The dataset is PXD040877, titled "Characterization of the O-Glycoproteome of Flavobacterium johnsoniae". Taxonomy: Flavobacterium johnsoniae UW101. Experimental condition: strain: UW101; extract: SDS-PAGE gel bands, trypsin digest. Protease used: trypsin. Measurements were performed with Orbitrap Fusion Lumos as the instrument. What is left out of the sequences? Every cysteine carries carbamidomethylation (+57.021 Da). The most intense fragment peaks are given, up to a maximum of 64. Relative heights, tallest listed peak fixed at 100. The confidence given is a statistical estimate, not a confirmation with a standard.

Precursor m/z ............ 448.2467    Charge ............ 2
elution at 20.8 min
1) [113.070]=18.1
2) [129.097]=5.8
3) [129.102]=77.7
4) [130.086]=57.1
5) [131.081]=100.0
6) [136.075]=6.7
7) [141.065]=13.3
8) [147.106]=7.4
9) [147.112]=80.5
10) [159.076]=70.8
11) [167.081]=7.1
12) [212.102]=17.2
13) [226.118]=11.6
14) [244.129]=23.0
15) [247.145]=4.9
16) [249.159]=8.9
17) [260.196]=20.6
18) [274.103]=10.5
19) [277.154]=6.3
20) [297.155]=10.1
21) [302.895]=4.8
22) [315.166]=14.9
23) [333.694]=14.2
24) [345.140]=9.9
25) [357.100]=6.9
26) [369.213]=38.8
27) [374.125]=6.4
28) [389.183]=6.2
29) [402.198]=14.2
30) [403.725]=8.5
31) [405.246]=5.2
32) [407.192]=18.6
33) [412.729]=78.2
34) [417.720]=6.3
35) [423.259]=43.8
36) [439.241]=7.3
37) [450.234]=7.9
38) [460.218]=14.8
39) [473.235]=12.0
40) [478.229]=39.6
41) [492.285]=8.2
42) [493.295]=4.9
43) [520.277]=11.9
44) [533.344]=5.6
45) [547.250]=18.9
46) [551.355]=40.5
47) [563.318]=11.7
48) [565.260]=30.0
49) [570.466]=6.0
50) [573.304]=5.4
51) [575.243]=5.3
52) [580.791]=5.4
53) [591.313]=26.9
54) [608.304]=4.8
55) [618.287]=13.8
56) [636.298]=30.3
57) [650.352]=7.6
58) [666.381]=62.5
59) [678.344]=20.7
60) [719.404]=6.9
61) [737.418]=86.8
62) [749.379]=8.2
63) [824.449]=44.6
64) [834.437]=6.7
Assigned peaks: {"129.102": "y1-H2O", "130.086": "y1-NH3", "131.081": "a2", "136.075": "imm. Y", "141.065": "b2-H2O", "147.112": "y1", "159.076": "b2", "212.102": "b3-H2O", "244.129": "internal-DK", "249.159": "internal-YI-CO", "260.196": "y2", "274.103": "internal-SAD", "277.154": "internal-YI", "315.166": "internal-ADK", "333.694": "y5++", "345.140": "b4", "369.213": "y6++", "402.198": "internal-SADK", "403.725": "y7-H2O++", "405.246": "y3-H2O", "407.192": "internal-DKY", "412.729": "y7++", "423.259": "y3", "439.241": "prec-H2O++", "473.235": "b5", "478.229": "internal-ADKY", "520.277": "internal-DKYI", "533.344": "y4-H2O", "551.355": "y4", "608.304": "a6", "618.287": "b6-H2O", "636.298": "b6", "666.381": "y5", "719.404": "y6-H2O", "737.418": "y6", "749.379": "b7", "824.449": "y7"}
ID: ASADKYIK
Est. probability: 99%
Modified residues: none
Formula: C40H66N10O13
Monoisotopic mass: 894.4811 Da
Backbone bonds with an ion: 7 of 7
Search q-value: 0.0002
Source protein: DUF4252 domain-containing protein (Fjoh_0096, A5FNT4)
Residues: 86-93
Taxon: Flavobacterium johnsoniae
Neutral mass: 894.479 Da